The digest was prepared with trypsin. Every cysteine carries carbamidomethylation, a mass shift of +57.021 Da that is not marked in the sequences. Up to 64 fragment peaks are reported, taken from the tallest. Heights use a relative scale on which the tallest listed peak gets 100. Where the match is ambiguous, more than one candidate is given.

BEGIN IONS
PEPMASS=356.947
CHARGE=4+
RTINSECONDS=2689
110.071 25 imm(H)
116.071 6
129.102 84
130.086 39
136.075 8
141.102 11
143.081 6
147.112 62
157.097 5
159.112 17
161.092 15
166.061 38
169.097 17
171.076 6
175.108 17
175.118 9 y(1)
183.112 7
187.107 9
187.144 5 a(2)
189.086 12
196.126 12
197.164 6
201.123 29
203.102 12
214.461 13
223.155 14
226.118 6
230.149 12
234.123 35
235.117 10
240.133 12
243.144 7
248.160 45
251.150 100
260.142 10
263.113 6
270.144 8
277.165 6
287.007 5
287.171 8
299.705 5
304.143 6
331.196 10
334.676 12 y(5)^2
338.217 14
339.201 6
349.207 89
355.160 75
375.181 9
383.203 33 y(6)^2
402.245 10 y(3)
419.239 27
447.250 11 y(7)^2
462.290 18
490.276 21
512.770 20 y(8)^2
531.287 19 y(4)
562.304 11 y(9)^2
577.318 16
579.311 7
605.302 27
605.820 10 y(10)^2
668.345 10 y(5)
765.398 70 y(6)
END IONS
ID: LTSVMKPHEVQR
Confidence in the match: 99%
Theoretical neutral mass: 1423.7606 Da | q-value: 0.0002 | Order taken from the database: L1-T2, V10-Q11